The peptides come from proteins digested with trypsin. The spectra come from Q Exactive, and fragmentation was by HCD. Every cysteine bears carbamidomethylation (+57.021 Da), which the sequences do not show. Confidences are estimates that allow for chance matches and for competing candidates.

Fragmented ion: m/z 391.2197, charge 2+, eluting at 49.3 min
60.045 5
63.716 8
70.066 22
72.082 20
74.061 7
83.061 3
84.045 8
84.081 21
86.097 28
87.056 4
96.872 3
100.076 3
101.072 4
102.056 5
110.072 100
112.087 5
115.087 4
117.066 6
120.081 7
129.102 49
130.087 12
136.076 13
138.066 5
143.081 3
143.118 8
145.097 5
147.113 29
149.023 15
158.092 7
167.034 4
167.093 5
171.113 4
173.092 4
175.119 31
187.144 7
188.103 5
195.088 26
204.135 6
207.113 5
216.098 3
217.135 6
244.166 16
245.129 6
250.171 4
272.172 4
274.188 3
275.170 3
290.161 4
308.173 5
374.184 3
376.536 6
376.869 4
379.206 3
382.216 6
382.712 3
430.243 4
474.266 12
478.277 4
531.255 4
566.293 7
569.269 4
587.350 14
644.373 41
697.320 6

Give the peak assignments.
- y1, 175.119
- y4, 474.266
- y5, 587.350
- y6, 644.373
- b2, 195.088
- b3, 308.173
- b4, 379.206
- b5, 478.277
- y1-NH3, 158.092
- b3-H2O, 290.161
- a2, 167.093
- p-H2O^2, 382.216
- int. GI-CO, 143.118
- int. GI, 171.113
- immonium V, 72.082
- immonium E-H2O, 84.045
- immonium L/I, 86.097
- immonium E, 102.056
- immonium H, 110.072
- immonium R-NH3, 112.087

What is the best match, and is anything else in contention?
- HGIAVER (very strong)

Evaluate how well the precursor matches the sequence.
Theoretical m/z 391.2194; mass error +0.8 ppm.

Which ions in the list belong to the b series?
b2, b3, b4 and b5.

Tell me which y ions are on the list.
y1, y4, y5 and y6.